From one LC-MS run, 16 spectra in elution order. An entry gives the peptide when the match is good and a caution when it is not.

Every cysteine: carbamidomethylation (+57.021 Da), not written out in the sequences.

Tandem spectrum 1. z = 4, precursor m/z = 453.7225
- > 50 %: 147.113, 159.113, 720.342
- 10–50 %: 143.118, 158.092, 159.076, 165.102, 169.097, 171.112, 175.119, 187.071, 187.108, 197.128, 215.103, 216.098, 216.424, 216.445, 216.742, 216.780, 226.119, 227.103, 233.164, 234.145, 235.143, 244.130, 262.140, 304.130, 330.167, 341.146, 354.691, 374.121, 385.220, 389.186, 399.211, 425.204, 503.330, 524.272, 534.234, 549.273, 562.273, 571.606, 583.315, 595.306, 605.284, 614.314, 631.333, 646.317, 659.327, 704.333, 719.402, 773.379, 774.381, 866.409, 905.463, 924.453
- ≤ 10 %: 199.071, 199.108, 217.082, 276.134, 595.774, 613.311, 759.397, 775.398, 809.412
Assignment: VDLRDHGESAHAVYDK
Estimated confidence: very likely
Next best: none found
Calculated mass: 1810.8598 Da | Bond coverage: 7 of 15 | Residues the ladder does not order: L3-H11
Peak labels:
147.113  y1
595.306  y5
262.140  y2
425.204  y3
187.108  a2
524.272  y4
244.130  y2-H2O
215.103  b2
571.606  y15+++
385.220  DLR internal

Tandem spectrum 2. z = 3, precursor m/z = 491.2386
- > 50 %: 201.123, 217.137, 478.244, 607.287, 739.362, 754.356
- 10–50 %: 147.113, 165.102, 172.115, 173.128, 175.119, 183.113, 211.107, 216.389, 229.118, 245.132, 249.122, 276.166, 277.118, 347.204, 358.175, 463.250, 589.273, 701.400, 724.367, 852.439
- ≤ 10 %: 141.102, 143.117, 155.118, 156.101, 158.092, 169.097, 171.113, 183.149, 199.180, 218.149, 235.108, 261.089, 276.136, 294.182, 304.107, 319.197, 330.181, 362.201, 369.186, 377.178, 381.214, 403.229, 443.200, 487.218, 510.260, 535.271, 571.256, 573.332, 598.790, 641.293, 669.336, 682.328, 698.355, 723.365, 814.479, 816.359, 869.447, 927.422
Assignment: FQGRNDLMEYAK
Estimated confidence: very likely
Next best: none found
Calculated mass: 1470.6925 Da | Bond coverage: 7 of 11 | Residues the ladder does not order: F1-Q2, G3-R4, N5-L7
Peak labels:
201.123  y2-NH3
147.113  y1
245.132  b4++
218.149  y2
381.214  y3
598.790  y10++
510.260  y4
369.186  y6-NH3++
641.293  y5
276.136  b2
Probable co-eluting peptide: EVFEMATR/2 at m/z 491.74, with y1 175.119, b2 229.118, y2 276.166, y3 347.204, y4 478.244, y5 607.287, y6 754.356

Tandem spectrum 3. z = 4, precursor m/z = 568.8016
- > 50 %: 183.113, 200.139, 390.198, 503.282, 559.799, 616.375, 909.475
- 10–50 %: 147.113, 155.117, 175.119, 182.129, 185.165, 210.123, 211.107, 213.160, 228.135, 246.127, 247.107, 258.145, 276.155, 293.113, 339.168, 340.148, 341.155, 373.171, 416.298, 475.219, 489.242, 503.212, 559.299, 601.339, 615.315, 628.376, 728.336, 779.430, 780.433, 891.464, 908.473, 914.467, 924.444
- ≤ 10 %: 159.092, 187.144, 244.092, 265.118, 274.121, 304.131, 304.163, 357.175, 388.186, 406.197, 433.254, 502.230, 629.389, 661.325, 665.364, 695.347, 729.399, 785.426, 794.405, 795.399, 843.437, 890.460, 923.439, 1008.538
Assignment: CIKPNDSKQPGRFDEVLIR
Estimated confidence: very likely
Next best: none found
Calculated mass: 2271.1794 Da | Bond coverage: 7 of 18 | Residues the ladder does not order: C1-I2, K3-D6, S7-K8, G11-D14, E15-I18
Peak labels:
390.198  b10+++
601.339  y10++
246.127  a2
175.119  y1
728.336  b6
665.364  y11++
274.121  b2
629.389  y5

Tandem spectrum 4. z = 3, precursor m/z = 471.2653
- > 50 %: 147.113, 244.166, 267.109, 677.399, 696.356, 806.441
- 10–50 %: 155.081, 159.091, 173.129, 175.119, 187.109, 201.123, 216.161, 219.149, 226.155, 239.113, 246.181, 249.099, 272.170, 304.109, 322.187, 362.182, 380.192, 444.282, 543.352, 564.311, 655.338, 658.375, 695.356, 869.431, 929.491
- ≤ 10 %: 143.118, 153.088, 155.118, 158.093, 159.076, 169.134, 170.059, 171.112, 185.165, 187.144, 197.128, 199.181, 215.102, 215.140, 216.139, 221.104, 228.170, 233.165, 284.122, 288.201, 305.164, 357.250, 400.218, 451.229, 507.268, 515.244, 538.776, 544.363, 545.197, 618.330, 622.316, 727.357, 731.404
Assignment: GPTVKGDVDVSLPK
Estimated confidence: near certain
Next best: none found
Calculated mass: 1410.7718 Da | Bond coverage: 9 of 13 | Residues the ladder does not order: G1-P2, T3-K5, G6-D7
Peak labels:
244.166  y2
147.113  y1
444.282  y4
155.081  b2
226.155  y2-H2O
658.375  y6
543.352  y5
869.431  b9
929.491  y9
655.338  b7
357.250  y3
400.218  VKGD internal
Probable co-eluting peptide: HELIEFR/2 at m/z 472.25, with y1 175.119, b2 267.109, y2 322.187, b3 380.192, y3 451.229, y4 564.311, b5 622.316, y5 677.399, y6 806.441

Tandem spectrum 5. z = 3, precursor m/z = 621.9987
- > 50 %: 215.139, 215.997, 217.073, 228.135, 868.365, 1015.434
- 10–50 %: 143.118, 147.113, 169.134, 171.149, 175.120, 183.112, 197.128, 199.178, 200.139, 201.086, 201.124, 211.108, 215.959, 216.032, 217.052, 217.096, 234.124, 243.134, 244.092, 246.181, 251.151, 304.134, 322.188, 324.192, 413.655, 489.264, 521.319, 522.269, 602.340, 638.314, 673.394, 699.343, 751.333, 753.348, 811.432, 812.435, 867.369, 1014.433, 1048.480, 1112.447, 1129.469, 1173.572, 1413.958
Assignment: EIVVIHQDQEALNEVK
Estimated confidence: very likely
Next best: none found
Calculated mass: 1862.9738 Da | Bond coverage: 6 of 15 | Residues the ladder does not order: E1-I2, V3-H6, Q7-E10, A11-L12, N13-E14
Peak labels:
215.139  a2
147.113  y1
324.192  b3-H2O
673.394  y6
246.181  y2
1173.572  y10
243.134  b2
811.432  y14++
489.264  y4

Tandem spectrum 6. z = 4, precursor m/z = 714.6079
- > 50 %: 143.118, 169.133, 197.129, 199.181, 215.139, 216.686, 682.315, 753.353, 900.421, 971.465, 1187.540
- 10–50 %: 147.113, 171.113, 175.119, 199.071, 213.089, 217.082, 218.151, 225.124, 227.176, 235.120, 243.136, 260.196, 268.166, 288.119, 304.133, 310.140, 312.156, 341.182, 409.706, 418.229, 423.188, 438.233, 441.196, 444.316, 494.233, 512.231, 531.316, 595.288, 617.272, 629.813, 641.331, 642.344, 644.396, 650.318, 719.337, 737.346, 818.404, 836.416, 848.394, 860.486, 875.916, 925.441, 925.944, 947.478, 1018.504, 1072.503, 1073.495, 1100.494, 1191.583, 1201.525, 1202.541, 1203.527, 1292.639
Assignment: GLPVGSPPDSVVSPHHTSEDSELIAEAK
Estimated confidence: near certain
Next best: none found
Calculated mass: 2854.3985 Da | Bond coverage: 14 of 27 | Residues the ladder does not order: G1-L2, V4-D9, S13-H16, S18-D20, S21-E22, A25-E26
Peak labels:
143.118  a2
147.113  y1
418.229  y4
531.316  y5
644.396  y6
218.151  y2
341.182  PVGS internal
650.318  y18+++
925.944  y17++ iso1
875.916  y16++
438.233  PVGSP internal
925.441  y17++
310.140  PPD internal
268.166  b3
860.486  y8
1292.639  y12
1018.504  y19++
1191.583  y11
171.113  b2
Probable co-eluting peptide: EISEAFASTGFDR/2 at m/z 715.33, with y1 175.119, b2 243.136, y4 494.233, y5 595.288, y6 682.315, y7 753.353, y8 900.421, y9 971.465, y11 1187.540

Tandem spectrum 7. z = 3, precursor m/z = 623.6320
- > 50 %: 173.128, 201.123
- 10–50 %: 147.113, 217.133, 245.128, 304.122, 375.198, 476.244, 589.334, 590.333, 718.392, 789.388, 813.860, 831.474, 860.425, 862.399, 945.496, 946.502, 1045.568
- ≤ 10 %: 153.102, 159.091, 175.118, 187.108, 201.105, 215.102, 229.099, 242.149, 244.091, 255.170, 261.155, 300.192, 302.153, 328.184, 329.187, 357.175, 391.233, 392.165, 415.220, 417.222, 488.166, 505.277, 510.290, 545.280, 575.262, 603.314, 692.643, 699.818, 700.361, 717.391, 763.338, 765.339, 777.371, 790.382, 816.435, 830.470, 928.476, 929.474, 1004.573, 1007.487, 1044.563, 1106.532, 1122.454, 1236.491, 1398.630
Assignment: FKNEDEVFAWNNEVK
Estimated confidence: very likely
Next best: none found
Calculated mass: 1867.8741 Da | Bond coverage: 6 of 14 | Residues the ladder does not order: F1-E6, N11-V14
Peak labels:
789.388  y6
860.425  y7
147.113  y1
862.399  b7
159.091  Imm-W
603.314  y5
763.338  b6
1007.487  y8
302.153  y5++
545.280  y9-NH3++
Probable co-eluting peptide: SLVDLQLTNNK/2 at m/z 622.85, with b2 201.123, y2 261.155, b3 300.192, y3 375.198, b4 415.220, y4 476.244, y5 589.334, y6 717.391, y7 830.470, y8 945.496, y9 1044.563

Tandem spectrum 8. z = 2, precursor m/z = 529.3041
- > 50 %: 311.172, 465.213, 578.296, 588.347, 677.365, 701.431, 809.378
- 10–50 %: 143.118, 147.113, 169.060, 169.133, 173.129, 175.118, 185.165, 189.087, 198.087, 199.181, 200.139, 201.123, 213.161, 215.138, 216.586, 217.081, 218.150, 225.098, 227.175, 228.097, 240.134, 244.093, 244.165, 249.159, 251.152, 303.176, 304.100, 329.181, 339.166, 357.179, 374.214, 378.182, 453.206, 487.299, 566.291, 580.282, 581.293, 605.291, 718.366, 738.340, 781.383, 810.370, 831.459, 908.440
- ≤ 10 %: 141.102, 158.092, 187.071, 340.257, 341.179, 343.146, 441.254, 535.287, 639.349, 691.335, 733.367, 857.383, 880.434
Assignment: EGGLLTLAGAR
Estimated confidence: near certain
Next best: none found
Calculated mass: 1056.5928 Da | Bond coverage: 8 of 10 | Residues the ladder does not order: E1-G2, G9-A10
Peak labels:
588.347  y6
701.431  y7
374.214  y4
487.299  y5
175.118  y1
339.166  b4-H2O
244.093  b3
303.176  y3
329.181  a4
357.179  b4
169.060  b2-H2O
158.092  y1-NH3
187.071  b2

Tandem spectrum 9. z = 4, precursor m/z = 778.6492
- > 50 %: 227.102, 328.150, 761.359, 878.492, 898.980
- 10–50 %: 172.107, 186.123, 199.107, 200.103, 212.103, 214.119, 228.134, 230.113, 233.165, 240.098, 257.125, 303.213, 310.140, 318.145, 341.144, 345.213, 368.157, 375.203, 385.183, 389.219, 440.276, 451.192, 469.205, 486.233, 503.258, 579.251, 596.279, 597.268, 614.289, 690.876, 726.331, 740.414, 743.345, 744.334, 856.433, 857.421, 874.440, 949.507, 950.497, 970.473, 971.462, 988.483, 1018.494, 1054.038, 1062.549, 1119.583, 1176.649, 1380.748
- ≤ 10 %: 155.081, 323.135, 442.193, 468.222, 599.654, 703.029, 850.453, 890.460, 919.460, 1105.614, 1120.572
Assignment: QQQTQFINPETPGYVGFANLPNQVHRK
Estimated confidence: near certain
Next best: none found
Calculated mass: 3110.5686 Da | Bond coverage: 17 of 26 | Residues the ladder does not order: P9-E10, G13-Y14, G16-F17, N19-L20, P21-V24, R26-K27
Peak labels:
898.980  y16++
227.102  PE internal
761.359  b6
328.150  PET internal
878.492  y7
744.334  b6-NH3
1062.549  y19++
614.289  b5
949.507  y17++
743.345  b6-H2O
988.483  b8
199.107  TP internal
596.279  b5-H2O
597.268  b5-NH3
874.440  b7
368.157  b3-NH3
212.103  NP internal
318.145  PGY internal
1380.748  y12
228.134  IN internal
970.473  b8-H2O
341.144  NPE internal
690.876  y12++
971.462  b8-NH3
857.421  b7-NH3
440.276  y3
856.433  b7-H2O
740.414  y13++
389.219  QFI internal
469.205  b4-NH3
1119.583  y20++
257.125  b2
486.233  b4
240.098  b2-NH3
385.183  b3
375.203  FIN internal
503.258  QFIN internal
310.140  PET-H2O internal
303.213  y2
1176.649  y10
1054.038  y19-NH3++
230.113  QT internal
155.081  PG internal
850.453  y15++
1105.614  y9
323.135  NPE-H2O internal
468.222  b4-H2O
442.193  NPET internal
890.460  y16-NH3++
599.654  y16+++

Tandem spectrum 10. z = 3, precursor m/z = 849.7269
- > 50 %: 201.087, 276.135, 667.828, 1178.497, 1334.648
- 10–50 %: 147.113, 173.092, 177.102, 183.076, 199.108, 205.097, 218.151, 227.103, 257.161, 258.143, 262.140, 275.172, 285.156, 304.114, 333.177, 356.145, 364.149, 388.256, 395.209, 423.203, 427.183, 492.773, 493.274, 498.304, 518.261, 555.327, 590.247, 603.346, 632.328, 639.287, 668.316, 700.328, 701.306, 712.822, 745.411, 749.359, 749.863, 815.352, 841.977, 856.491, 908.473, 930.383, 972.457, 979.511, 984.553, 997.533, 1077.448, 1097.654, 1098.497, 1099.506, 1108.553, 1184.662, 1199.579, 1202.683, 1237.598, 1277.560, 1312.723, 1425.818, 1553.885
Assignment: DRVAILVDDMADTCGTICHAADK
Estimated confidence: very likely
Next best: none found
Calculated mass: 2546.1563 Da | Bond coverage: 7 of 22 | Residues the ladder does not order: D1-I5, L6-D9, M10-C14, G15-I17, C18-A20
Peak labels:
147.113  y1
997.533  b9
262.140  y2
177.102  b3-H2O++
972.457  y9
333.177  y3
701.306  y6
555.327  b5
Probable co-eluting peptide: IRIDSLSAQLSQLQK/2 at m/z 850.49, with y2 275.172, y3 388.256, b4 498.304, y5 603.346, b8 856.491, b9 984.553, b11 1184.662, y11 1202.683, b12 1312.723, b13 1425.818

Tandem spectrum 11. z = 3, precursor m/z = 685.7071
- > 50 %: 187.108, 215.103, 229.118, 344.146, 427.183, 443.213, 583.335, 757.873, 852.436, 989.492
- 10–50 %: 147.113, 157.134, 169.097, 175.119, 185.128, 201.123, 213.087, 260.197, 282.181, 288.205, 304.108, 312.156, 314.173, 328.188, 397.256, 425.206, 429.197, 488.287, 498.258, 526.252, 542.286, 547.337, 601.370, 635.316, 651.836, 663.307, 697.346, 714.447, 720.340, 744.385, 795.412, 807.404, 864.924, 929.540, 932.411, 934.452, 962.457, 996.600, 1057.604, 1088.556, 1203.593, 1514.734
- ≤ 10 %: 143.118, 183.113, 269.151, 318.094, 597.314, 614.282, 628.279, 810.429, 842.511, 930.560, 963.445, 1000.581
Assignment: RNSPAAFMSPPIGTVTPALK
Estimated confidence: very likely
Next best: none found
Calculated mass: 2054.0983 Da | Bond coverage: 7 of 19 | Residues the ladder does not order: R1-A6, M8-S9, P11-I12, G13-A18
Peak labels:
260.197  y2
147.113  y1
962.457  b9
635.316  b12++
996.600  y10
547.337  y11++
744.385  b7
597.314  b6
Probable co-eluting peptide: ALQGASQIIAEIR/2 at m/z 685.39, with y1 175.119, b2 185.128, y2 288.205, y4 488.287, y5 601.370, y7 842.511, y8 929.540, y9 1000.581, y10 1057.604

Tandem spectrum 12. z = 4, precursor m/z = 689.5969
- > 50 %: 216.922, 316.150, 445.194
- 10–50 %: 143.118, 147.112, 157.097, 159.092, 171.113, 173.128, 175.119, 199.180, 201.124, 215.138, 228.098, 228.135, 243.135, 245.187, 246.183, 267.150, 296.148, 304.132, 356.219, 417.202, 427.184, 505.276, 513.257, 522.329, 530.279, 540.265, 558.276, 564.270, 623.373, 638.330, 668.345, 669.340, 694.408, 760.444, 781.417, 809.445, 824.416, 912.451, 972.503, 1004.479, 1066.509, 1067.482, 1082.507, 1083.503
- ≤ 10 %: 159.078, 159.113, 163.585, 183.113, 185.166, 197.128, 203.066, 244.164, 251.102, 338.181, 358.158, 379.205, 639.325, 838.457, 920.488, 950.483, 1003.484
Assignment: KAFTGYLGTDQSKWEAYDATYLVK
Estimated confidence: very likely
Next best: none found
Calculated mass: 2754.3541 Da | Bond coverage: 11 of 23 | Residues the ladder does not order: K1-G5, T9-A16, Y21-L22
Peak labels:
668.345  b6
809.445  y7
694.408  y6
147.112  y1
522.329  y4
159.092  Imm-W
246.183  y2
505.276  b5
972.503  y8
781.417  b7
623.373  y5
838.457  b8
183.113  b2-NH3

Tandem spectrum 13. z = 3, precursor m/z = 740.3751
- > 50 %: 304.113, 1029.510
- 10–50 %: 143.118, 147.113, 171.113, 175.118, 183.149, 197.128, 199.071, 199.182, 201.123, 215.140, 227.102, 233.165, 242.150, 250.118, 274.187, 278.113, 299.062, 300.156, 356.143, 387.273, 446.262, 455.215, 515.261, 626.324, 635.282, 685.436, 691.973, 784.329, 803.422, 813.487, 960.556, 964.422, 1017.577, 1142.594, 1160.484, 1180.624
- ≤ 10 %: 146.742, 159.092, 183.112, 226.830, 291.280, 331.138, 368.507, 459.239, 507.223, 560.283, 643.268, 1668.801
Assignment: NYASAQLSELLPEEVEAEVK
Estimated confidence: very likely
Next best: none found
Calculated mass: 2218.1005 Da | Bond coverage: 8 of 19 | Residues the ladder does not order: N1-Y2, A3-A5, L7-L10, P12-E13, E14-E16, A17-V19
Peak labels:
1029.510  y9
250.118  a2
300.156  VEA internal
278.113  b2
455.215  PEEV internal
147.113  y1
446.262  y4
515.261  y9++
1142.594  y10
803.422  y7
635.282  b6
331.138  b3-H2O
507.223  b5

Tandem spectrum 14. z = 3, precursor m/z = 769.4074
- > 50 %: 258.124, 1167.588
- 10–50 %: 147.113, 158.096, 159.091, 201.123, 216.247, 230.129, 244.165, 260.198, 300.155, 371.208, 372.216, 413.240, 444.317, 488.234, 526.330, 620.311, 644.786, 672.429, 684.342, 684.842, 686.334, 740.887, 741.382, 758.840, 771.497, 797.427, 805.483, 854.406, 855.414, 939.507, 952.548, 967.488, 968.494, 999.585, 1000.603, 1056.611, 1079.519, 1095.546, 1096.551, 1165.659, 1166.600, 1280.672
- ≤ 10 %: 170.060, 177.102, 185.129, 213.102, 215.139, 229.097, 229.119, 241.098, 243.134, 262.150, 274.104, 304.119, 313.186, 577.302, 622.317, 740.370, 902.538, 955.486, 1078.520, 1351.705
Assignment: ADLEMQIENLKEELAYLRK
Estimated confidence: toss-up
Next best: none found
Peak labels:
855.414  b15-H2O++
300.155  b3
147.113  y1
939.507  y15++

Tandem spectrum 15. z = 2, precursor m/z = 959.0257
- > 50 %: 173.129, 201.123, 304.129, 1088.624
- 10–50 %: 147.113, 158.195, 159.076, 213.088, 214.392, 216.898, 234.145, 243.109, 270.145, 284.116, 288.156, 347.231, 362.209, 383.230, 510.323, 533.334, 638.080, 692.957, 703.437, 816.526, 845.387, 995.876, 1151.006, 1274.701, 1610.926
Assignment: SISINQWGSQLGLSVLSK
Estimated confidence: near certain
Next best: none found
Calculated mass: 1916.0367 Da | Bond coverage: 10 of 17 | Residues the ladder does not order: S1-I2, I4-Q6, G8-Q10, G12-L13, S14-V15
Peak labels:
201.123  b2
1088.624  y11
173.129  a2
288.156  b3
1274.701  y12
703.437  y7
533.334  y5
270.145  b3-H2O
243.109  NQ internal
347.231  y3
816.526  y8
234.145  y2
383.230  b4-H2O
147.113  y1

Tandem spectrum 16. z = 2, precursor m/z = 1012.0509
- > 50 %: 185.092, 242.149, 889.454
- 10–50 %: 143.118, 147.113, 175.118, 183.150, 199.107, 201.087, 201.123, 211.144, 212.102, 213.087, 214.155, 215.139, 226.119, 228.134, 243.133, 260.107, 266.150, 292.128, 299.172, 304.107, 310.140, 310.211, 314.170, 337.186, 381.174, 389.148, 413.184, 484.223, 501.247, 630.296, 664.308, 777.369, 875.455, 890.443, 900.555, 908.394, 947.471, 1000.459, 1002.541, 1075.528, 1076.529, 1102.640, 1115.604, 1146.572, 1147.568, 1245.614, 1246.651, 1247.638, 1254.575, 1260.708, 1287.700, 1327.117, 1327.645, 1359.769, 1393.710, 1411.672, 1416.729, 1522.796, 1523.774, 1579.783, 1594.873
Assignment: QLGMAYVSATTGAVATALGLK
Estimated confidence: very likely
Next best: none found
Calculated mass: 2022.0820 Da | Bond coverage: 8 of 20 | Residues the ladder does not order: Q1-L2, M4-A5, S8-A9, G12-L20
Peak labels:
242.149  b2
1260.708  y14
214.155  a2
484.223  b5-NH3
1359.769  y15
413.184  b4-NH3
1102.640  y12
147.113  y1
501.247  b5
299.172  b3
900.555  y10
664.308  b6
228.134  GAV internal
260.107  GMA internal

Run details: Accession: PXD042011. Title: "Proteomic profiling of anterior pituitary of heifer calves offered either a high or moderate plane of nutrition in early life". The origin of the sample is Bos taurus. Conditions of this sample: material: anterior pituitary; time: 21 weeks of age. Enzyme: trypsin. Instrument and fragmentation method: Q Exactive HF, HCD.